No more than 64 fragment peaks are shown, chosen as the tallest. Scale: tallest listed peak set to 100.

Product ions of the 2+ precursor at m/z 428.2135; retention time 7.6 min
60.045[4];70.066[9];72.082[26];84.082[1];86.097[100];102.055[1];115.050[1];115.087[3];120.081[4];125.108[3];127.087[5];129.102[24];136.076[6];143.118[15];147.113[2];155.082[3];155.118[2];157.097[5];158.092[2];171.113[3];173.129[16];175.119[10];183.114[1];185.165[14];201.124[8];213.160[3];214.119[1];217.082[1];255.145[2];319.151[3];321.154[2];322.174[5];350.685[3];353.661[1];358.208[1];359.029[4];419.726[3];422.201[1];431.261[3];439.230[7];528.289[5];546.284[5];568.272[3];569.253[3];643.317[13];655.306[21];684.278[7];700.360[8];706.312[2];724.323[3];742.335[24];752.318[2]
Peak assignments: 60.045 (imm S); 86.097 (imm L/I); 102.055 (imm E); 136.076 (imm Y); 158.092 (y1-NH3); 173.129 (a2); 175.119 (y1); 183.114 (b2-H2O); 201.124 (b2); 217.082 (int(SE)); 319.151 (y5-H2O^2); 321.154 (y2-NH3); 422.201 (y3-NH3); 439.230 (y3); 568.272 (y4); 655.306 (y5); 724.323 (y6-H2O); 742.335 (y6)
Proposed sequence: LSSETYR
Assignment confidence: very strong, 99%
Runners-up: n/a
Mods: none
Formula: C36H58N10O14
Calculated monoisotopic mass: 854.4134 Da
Intensity explained: 53%
Bond coverage: 5 of 6
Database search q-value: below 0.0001
Protein: Signal peptide peptidase SppA, 36K type (sppA, Q1D9H3)
Location: 275-281
Organism: Myxococcus xanthus
Further peaks fit a co-eluting peptide: GVGPDGQVK [z=2] - 147.113 (y1); 157.097 (b2); 214.119 (b3); 431.261 (y4); 546.284 (y5); 700.360 (y7)

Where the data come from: The sample was prepared from Myxococcus xanthus DK 1622. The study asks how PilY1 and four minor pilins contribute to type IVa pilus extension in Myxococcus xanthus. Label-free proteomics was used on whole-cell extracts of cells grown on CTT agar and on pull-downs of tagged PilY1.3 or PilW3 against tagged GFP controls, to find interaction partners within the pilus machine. Sample details: strain: DK1622 derivative. Proteolytic enzyme: trypsin. Data acquired on Q Exactive.